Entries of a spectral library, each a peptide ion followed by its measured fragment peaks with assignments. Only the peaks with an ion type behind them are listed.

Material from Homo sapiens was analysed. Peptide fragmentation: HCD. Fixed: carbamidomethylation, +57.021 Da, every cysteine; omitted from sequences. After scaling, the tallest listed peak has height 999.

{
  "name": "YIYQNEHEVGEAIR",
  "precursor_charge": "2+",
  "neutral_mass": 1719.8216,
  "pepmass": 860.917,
  "m_z": [110.072, 136.076, 175.119, 249.160, 277.155, 292.130, 359.240, 440.218, 545.305, 577.281, 632.303, 632.802, 641.313, 644.373, 714.332, 722.846, 773.420, 779.385, 851.910, 852.410, 910.474, 948.416, 1039.522, 1077.463, 1136.535, 1153.562, 1176.536, 1264.600, 1281.627, 1444.684],
  "h": [162, 422, 260, 701, 452, 193, 248, 124, 481, 211, 138, 277, 228, 503, 121, 999, 390, 124, 195, 518, 646, 101, 297, 168, 115, 552, 129, 111, 254, 414],
  "assignment": ["imm H", "imm Y", "y1", "a2", "b2", "int. YQ", "y3", "b3", "y5", "y10(2+)", "y11-H2O(2+)", "y11-NH3(2+)", "y11(2+)", "y6", "y12-NH3(2+)", "y12(2+)", "y7", "y13(2+)", "parent-H2O(2+)", "parent-NH3(2+)", "y8", "b7", "y9", "b8", "y10-NH3", "y10", "b9", "y11-NH3", "y11", "y12"]
}
Posterior probability: 99%

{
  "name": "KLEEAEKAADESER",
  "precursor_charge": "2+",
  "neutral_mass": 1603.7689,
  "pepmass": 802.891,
  "m_z": [175.119, 224.176, 242.186, 304.162, 330.128, 353.218, 371.228, 391.193, 500.272, 520.236, 571.310, 617.779, 635.262, 673.296, 682.300, 700.350, 706.299, 707.317, 738.843, 793.887, 828.446],
  "h": [538, 128, 196, 130, 153, 209, 223, 384, 152, 999, 215, 179, 257, 257, 450, 217, 624, 128, 345, 386, 192],
  "assignment": ["y1", "b2-H2O", "b2", "y2", "int. EEA", "b3-H2O", "b3", "y3", "b4", "y4", "b5", "y11(2+)", "y5", "y12-H2O(2+)", "y12(2+)", "b6", "y6", "b13-NH3(2+)", "y13(2+)", "parent-H2O(2+)", "b7"]
}
Posterior probability: 99%